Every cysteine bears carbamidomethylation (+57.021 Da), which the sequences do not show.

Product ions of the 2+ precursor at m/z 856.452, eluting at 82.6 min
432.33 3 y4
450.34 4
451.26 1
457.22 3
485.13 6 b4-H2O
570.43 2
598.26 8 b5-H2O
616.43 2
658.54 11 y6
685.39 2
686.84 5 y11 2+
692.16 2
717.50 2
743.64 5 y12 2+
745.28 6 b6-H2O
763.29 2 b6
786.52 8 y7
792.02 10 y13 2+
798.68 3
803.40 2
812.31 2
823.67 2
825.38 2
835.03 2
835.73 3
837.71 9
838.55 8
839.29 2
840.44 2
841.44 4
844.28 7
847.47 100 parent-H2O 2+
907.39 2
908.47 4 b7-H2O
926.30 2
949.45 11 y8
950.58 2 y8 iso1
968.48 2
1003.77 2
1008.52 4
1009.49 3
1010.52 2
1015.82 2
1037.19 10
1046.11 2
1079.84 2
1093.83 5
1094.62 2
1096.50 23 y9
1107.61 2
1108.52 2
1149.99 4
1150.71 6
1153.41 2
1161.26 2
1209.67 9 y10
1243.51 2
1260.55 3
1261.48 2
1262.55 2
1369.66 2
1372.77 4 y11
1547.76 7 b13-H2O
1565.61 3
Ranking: {"EPLYIFYKPEGLDK": "99%"}
Modifications: none
Formula: C83H122N16O23
Matched intensity: 63%
Bonds covered: 9 of 13
Source protein: Twinfilin-1 (TWF1, P53250)
Residues: 61-74
Species: Saccharomyces cerevisiae
Neutral mass: 1710.889 Da

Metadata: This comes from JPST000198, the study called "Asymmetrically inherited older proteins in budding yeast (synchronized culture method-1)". Organism: Saccharomyces cerevisiae. Recorded for this sample: material: daughter cells; treatment: alpha-factor synchronization; time: one cell cycle after G1 release; fraction: fraction 4. Enzymatic digestion was performed using trypsin. Recorded on LTQ Orbitrap. Fragment tolerance: 0.5 m/z.